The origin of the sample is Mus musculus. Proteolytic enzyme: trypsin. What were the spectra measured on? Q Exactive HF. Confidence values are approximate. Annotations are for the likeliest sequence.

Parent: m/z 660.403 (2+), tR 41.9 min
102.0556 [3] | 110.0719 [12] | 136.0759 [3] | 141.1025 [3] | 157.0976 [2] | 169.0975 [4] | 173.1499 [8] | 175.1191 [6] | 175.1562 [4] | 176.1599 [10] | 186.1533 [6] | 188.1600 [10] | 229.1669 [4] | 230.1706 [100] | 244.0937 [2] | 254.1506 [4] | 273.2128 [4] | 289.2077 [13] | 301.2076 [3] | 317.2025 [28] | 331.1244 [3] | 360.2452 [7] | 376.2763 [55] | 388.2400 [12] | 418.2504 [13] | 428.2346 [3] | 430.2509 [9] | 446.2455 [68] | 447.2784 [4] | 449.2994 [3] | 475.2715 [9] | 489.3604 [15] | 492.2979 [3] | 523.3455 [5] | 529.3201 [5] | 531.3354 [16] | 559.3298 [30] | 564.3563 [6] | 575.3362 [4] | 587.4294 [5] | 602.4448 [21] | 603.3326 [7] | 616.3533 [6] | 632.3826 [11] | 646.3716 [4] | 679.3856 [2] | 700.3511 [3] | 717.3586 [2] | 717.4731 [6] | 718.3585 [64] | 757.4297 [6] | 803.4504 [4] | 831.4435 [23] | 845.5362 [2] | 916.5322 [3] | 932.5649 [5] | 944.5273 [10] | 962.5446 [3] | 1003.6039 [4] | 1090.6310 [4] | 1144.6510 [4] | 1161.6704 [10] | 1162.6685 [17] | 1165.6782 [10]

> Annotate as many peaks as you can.
- 376.2763: y1 +K[TMT6plex]
- 489.3604: y2 +I
- 602.4448: y3 +L
- 717.4731: y4 +D
- 845.5362: y5 +Q
- 932.5649: y6 +S
- 1003.6039: y7 +A
- 317.2025: b1 +[TMT6plex]-S
- 388.2400: b2 +A
- 475.2715: b3 +S
- 603.3326: b4 +Q
- 718.3585: b5 +D
- 831.4435: b6 +L
- 944.5273: b7 +I
- 700.3511: b5-H2O
- 289.2077: a1
- 360.2452: a2
- 447.2784: a3
- 575.3362: a4
- 803.4504: a6
- 916.5322: a7
- 331.1244: internal-SQD
- 230.1706: tag ion

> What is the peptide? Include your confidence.
[TMT6plex]-SASQDLIK[TMT6plex] (near certain, 99%)
Looks chimeric with: [TMT6plex]-AEVLDSTK[TMT6plex] (2+), giving b2 430.2509, b3 529.3201, y3 564.3563, y4 679.3856, b5 757.4297